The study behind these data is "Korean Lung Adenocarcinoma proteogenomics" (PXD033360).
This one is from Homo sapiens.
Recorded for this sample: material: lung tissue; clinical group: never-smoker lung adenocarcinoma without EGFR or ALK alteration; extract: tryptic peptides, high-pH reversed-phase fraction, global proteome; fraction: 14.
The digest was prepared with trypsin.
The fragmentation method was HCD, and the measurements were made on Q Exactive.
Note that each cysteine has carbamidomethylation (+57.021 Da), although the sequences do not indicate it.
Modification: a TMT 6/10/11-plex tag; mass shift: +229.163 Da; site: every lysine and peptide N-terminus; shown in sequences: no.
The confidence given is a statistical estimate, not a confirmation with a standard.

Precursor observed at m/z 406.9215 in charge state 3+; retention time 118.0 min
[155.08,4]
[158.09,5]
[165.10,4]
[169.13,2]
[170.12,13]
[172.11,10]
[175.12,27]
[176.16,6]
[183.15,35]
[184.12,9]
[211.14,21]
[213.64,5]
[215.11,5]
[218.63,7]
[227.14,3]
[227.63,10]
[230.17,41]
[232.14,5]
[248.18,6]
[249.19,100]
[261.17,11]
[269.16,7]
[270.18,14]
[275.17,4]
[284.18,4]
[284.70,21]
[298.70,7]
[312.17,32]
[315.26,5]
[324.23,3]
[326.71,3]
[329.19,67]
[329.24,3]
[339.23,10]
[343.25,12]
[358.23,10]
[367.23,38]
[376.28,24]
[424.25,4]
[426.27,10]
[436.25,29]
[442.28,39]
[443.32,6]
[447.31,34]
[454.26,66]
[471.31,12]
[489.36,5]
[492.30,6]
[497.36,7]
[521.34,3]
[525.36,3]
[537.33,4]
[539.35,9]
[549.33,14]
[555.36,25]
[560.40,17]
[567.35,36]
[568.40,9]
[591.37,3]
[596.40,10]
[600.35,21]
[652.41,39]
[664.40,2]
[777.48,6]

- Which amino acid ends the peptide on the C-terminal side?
  R (arginine).

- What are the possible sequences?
  HSLPLLPGR, 0.99

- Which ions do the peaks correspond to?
  175.12 y1, 232.14 y2, 329.19 y3, 165.10 y3(2+), 442.28 y4, 555.36 y5, 652.41 y6, 326.71 y6(2+), 367.23 b1, 184.12 b1(2+), 454.26 b2, 227.63 b2(2+), 567.35 b3, 284.18 b3(2+), 664.40 b4, 777.48 b5, 158.09 y1-NH3, 215.11 y2-NH3, 312.17 y3-NH3, 436.25 b2-H2O, 218.63 b2-H2O(2+), 549.33 b3-H2O, 275.17 b3-H2O(2+), 339.23 a1, 426.27 a2, 539.35 a3, 155.08 internal PG, 183.15 internal LP-CO, 211.14 internal LP, 324.23 internal LPL, 230.17 whole tag

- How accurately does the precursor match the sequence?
  Expected m/z 406.9222; deviation -1.7 ppm.